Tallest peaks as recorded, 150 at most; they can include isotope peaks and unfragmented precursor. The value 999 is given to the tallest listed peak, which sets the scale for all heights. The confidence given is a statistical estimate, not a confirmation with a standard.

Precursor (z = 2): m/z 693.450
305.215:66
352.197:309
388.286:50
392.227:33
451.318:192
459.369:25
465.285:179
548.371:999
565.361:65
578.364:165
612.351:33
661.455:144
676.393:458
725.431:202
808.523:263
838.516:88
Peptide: THILLFLPK[TMTpro]
How sure: very likely
Molecular formula: C62[13C]7H113N13[15N]2O14; Calculated monoisotopic mass: 1384.8767 Da; Matched intensity: 80%; Cleavages seen: 6 of 8; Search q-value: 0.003; Protein match: Protein disulfide-isomerase (P4HB, P07237); Organism: Homo sapiens
Fragment ions: y1 (451.318) | y2 (548.371) | y3 (661.455) | y4 (808.523) | b3 (352.197) | b4 (465.285) | b5 (578.364) | b6 (725.431) | b7 (838.516) | tag ion (305.215)

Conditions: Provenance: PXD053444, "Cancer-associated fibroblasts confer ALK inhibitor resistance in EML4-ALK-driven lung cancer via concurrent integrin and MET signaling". The sample was prepared from Homo sapiens. Cleaved with trypsin. The experiment used Q Exactive as its mass spectrometer.